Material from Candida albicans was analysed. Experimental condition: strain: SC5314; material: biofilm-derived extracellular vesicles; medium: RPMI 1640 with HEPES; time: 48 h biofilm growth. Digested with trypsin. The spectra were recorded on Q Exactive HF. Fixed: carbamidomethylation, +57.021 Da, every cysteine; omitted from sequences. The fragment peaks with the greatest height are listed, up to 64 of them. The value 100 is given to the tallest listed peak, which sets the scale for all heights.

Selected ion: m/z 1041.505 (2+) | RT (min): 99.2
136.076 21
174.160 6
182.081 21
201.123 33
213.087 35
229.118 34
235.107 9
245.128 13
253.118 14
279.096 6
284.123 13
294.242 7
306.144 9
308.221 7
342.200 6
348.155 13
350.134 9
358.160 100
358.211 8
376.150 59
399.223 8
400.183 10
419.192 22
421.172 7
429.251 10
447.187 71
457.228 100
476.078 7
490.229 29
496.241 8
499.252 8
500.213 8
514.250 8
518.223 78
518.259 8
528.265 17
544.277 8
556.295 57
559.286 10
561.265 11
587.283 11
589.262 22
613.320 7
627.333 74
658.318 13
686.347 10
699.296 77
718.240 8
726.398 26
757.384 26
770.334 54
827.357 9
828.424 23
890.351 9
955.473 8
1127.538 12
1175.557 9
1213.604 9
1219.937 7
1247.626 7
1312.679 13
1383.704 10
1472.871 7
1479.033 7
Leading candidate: DIEVVAVNDPFIAPDYAAY (prob. 0.99)
Modified residues: none
Calculated mass: 2080.9993 Da
Matched intensity: 74%
Cleavages seen: 11 of 18
Protein: Glyceraldehyde-3-phosphate dehydrogenase (TDH3, Q5ADM7)
Taxon: Candida albicans
Termini: one end was not made by the enzyme
Order not fixed by the main ion series: D1-I2, N8-D9, P10-I12, P14-A17
Interpreted peaks:
  358.160 b3
  457.228 b4
  518.223 internal-PDYAA
  699.296 y6
  627.333 b6
  447.187 internal-APDY
  376.150 internal-PDY
  556.295 b5
  770.334 y7
  213.087 internal-DP
  229.118 b2
  201.123 a2
  726.398 b7
  182.081 y1
  136.076 immonium Y
  253.118 y2
  284.123 internal-APD
  1312.679 b12
  245.128 internal-PF
  1127.538 y10
  1383.704 b13
  429.251 internal-PFIA
  400.183 internal-AVND
  306.144 y3-H2O
  235.107 y2-H2O
  350.134 internal-DYA
  955.473 b9
  358.211 internal-PFI
  399.223 internal-EVVA
  421.172 internal-DYAA
  342.200 internal-IEV
  279.096 internal-DY